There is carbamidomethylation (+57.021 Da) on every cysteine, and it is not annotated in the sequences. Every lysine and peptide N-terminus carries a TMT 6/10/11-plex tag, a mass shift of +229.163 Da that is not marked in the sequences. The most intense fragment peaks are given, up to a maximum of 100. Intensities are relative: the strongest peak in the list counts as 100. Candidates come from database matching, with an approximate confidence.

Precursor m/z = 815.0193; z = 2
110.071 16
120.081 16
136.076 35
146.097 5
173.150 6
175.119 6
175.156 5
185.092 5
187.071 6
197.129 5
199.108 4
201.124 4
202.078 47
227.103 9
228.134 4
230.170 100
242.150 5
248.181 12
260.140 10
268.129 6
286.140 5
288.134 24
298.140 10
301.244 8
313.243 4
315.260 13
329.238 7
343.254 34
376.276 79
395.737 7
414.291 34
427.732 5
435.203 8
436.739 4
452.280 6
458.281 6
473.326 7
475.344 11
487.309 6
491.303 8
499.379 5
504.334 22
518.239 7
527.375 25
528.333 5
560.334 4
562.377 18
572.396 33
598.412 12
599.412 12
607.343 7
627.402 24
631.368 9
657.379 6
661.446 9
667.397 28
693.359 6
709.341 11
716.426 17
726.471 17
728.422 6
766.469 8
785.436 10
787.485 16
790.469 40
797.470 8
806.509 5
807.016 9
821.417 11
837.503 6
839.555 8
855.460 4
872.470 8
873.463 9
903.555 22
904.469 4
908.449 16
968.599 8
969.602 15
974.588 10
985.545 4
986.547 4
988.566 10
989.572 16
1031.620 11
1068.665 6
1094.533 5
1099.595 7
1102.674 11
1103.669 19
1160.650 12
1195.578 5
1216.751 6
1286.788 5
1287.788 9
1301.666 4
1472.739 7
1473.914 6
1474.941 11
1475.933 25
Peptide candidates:
1. LAIAQIEVSVK (99%)
PTMs: only the fixed ones | Theoretical neutral mass: 1628.0278 Da | Neutral mass: 1628.024 Da | Residues the ladder does not order: none
Assigned peaks:
* 230.170 = tag ion
* 315.260 = a1
* 343.254 = b1
* 376.276 = y1
* 414.291 = b2
* 475.344 = y2
* 499.379 = a3
* 527.375 = b3
* 562.377 = y3
* 598.412 = b4
* 661.446 = y4
* 726.471 = b5
* 806.509 = precursor-NH3^2+
* 807.016 = precursor-NH3^2+ M+1
* 839.555 = b6
* 968.599 = b7
* 1031.620 = y7
* 1102.674 = y8
* 1286.788 = y10

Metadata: Source species: Chryseobacterium sp. P567. Sample conditions: strain: WX1; material: cells; time: 24 h; medium: doxycycline degradation medium. The proteins were cleaved with trypsin. For these measurements the instrument was Orbitrap Exploris 480 and fragmentation was done by HCD.